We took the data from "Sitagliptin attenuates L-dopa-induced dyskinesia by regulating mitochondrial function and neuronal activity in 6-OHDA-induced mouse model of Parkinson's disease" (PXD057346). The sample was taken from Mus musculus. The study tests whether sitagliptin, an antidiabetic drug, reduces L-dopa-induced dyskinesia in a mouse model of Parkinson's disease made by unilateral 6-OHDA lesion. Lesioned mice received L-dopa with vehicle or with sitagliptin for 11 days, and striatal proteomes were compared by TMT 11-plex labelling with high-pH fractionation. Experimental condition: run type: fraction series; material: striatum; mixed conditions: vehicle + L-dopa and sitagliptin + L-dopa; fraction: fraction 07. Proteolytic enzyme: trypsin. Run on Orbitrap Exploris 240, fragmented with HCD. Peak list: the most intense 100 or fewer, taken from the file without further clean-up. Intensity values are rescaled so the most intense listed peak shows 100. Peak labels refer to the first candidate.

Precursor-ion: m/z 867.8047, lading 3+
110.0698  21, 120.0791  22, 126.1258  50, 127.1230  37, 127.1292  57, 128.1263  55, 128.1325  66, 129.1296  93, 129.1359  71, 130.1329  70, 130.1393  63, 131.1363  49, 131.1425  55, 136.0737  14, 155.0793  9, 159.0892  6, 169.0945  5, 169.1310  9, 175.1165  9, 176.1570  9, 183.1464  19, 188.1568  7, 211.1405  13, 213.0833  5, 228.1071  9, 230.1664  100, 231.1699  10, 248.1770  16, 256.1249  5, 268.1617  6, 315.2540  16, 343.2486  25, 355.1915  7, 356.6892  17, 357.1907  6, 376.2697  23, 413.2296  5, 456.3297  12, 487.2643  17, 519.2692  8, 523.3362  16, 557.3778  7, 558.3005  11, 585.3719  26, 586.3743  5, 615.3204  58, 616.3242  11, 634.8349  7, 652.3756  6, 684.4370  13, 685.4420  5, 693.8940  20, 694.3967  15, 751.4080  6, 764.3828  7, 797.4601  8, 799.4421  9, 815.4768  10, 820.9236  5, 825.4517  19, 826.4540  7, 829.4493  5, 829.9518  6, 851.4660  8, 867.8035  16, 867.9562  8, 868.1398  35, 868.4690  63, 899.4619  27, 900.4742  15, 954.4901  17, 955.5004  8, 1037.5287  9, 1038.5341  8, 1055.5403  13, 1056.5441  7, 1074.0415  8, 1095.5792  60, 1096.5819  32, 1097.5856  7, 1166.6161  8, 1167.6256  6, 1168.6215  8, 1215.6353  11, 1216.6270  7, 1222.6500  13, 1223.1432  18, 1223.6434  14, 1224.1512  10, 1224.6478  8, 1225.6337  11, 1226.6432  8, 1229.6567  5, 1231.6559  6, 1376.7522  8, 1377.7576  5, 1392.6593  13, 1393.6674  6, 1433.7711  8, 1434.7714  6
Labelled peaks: 175.1165 is y1 +R | 899.4619 is y8 | 1095.5792 is y10 +PV | 1166.6161 is y11 +A | 1376.7522 is y13 +PL | 1433.7711 is y14 +G | 487.2643 is b3 +[TMT6plex]-AAD | 558.3005 is b4 +A | 615.3204 is b5 +G | 825.4517 is b7 +PL | 954.4901 is b8 +E | 1055.5403 is b9 +T | 1168.6215 is b10 +L | 1225.6337 is b11 +G | 1037.5287 is b9-H2O | 797.4601 is a7 | 867.8035 is parent+++ | 256.1249 is internal PSA | 268.1617 is internal GPL | 355.1915 is internal VPSA | 230.1664 is tag ion | 126.1258 is tag reporter | 127.1230 is tag reporter | 127.1292 is tag reporter | 128.1263 is tag reporter | 128.1325 is tag reporter | 129.1296 is tag reporter | 129.1359 is tag reporter | 130.1329 is tag reporter | 130.1393 is tag reporter | 131.1363 is tag reporter | 131.1425 is tag reporter | 231.1699 is tag ion 13C | 616.3242 is b5 13C | 826.4540 is b7 13C | 868.1398 is parent+++ 13C | 868.4690 is parent+++ 13C2 | 955.5004 is b8 13C | 1038.5341 is b9-H2O 13C | 1056.5441 is b9 13C | 1096.5819 is y10 13C | 1097.5856 is y10 13C2 | 1167.6256 is y11 13C | 1226.6432 is b11 13C | 1377.7576 is y13 13C | 1434.7714 is y14 13C
Peptide call: [TMT6plex]-AADAGPLETLGPLAPVPSAVC[Carbamidomethyl]PLR [99%]
Modified residues: a TMT 6/10/11-plex tag on the N-terminus and carbamidomethylation on C21
Share of listed intensity explained: 69%
Backbone bonds with an ion: 12 of 23
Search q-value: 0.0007
Protein match: E3 ubiquitin-protein ligase TRIM65 (Trim65, Q8BFW4)
Residues: 303-326
Species: Mus musculus